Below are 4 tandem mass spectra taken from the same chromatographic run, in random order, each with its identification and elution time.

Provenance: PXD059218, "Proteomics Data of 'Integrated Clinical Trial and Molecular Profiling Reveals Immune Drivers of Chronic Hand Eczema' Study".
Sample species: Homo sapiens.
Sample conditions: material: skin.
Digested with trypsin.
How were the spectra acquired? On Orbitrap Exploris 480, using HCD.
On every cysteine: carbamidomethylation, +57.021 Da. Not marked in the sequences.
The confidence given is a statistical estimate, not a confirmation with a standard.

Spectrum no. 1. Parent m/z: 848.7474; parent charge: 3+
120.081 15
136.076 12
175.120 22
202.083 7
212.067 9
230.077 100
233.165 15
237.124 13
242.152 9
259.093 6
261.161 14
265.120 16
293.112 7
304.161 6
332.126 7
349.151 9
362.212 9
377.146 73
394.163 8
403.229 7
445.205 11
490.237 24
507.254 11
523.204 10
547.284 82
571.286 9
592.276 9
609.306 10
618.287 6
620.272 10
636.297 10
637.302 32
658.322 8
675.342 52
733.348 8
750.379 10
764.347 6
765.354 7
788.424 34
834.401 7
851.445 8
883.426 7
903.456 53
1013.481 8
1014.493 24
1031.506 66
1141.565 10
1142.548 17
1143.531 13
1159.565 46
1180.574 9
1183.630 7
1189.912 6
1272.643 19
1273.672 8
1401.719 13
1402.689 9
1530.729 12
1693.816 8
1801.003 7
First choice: DNFLFITYEELQQDLQGSVER (prob. 99%)
Peaks accounted for: y1 at 175.12; y2 at 304.16; y3 at 403.23; y5 at 547.28; y6 at 675.34; y7 at 788.42; y8 at 903.46; y9 at 1031.51; y10 at 1159.57; y11 at 1272.64; y12 at 1401.72; y13 at 1530.73; y14 at 1693.82; b2 at 230.08; b3 at 377.15; b4 at 490.24; b5 at 637.30; b6 at 750.38; b7 at 851.45; b8 at 1014.49; b9 at 1143.53; y4-NH3++ at 237.12; y6-NH3 at 658.32; y9-H2O at 1013.48; y9-H2O++ at 507.25; y10-H2O at 1141.57; y10-NH3 at 1142.55; y10-H2O++ at 571.29; b2-H2O at 212.07; b5-NH3 at 620.27; b6-NH3 at 733.35; b7-NH3 at 834.40; a2 at 202.08; a3 at 349.15; a5 at 609.31; internal FL-CO at 233.17; internal LQ at 242.15; internal EE at 259.09; internal FL at 261.16; internal TY at 265.12; internal YE at 293.11; internal TYE at 394.16; internal TYEE at 523.20; immonium F at 120.08; immonium Y at 136.08
Elution time: 94.2 minutes

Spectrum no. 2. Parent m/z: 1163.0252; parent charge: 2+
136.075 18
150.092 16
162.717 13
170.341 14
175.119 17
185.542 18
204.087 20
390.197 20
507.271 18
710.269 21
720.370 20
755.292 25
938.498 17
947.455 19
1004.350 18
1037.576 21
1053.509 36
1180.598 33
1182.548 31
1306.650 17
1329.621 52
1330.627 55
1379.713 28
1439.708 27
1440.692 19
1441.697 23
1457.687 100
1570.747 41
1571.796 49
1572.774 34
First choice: YGM[+15.9949]NCLIQFEDFANVNAFR (prob. 99%)
Peaks accounted for: y1 at 175.12; y4 at 507.27; y6 at 720.37; y8 at 938.50; y9 at 1053.51; y10 at 1182.55; y11 at 1329.62; y12 at 1457.69; y13 at 1570.75; b6 at 755.29; immonium Y at 136.08; y11 isotope at 1330.63
Elution time: 81.4 minutes

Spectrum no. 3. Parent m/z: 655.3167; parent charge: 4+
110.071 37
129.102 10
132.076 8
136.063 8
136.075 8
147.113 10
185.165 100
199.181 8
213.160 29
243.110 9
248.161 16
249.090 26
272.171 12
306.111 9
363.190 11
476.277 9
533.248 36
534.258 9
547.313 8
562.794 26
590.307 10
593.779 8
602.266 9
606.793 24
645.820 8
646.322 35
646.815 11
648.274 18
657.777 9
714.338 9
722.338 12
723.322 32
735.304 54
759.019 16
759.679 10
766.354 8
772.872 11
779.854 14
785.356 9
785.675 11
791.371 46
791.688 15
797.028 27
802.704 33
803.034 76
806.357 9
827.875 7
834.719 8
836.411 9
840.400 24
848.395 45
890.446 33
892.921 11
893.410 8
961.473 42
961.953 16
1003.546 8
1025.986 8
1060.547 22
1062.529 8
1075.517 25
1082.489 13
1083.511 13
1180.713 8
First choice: VLNQNQHENDITHNLLSDTCPR (prob. 99%)
Peaks accounted for: y2 at 272.17; y4 at 533.25; y5 at 648.27; y6 at 735.30; y7 at 848.40; y8 at 961.47; y9 at 1075.52; y10++ at 606.79; y15++ at 892.92; y18++ at 1082.49; y20+++ at 802.70; y21+++ at 840.40; b2 at 213.16; a2 at 185.17; internal NQ at 243.11; immonium H at 110.07; y20+++ isotope at 803.03
Probably mixed in: M[+15.9949]TGLVDEAIDTK, charge 2, m/z 654.82; its peaks: y1 at 147.11; y2 at 248.16; b2 at 249.09; b3 at 306.11; y7 at 791.37; y8 at 890.45; y10 at 1060.55
Elution time: 43.5 minutes

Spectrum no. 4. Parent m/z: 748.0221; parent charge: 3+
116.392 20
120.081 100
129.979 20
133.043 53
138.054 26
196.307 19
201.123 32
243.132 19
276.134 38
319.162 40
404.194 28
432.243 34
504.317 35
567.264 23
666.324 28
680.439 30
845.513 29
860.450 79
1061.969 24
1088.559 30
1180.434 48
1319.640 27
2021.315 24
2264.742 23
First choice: FQQYVQECADILEWIGDK (prob. 99%)
Peaks accounted for: y3 at 319.16; y4 at 432.24; y7 at 860.45; y9 at 1088.56; y11 at 1319.64; b2 at 276.13; b3 at 404.19; b4 at 567.26; b5 at 666.32; internal LE at 243.13; immonium F at 120.08; immonium C(cam) at 133.04
Elution time: 83.2 minutes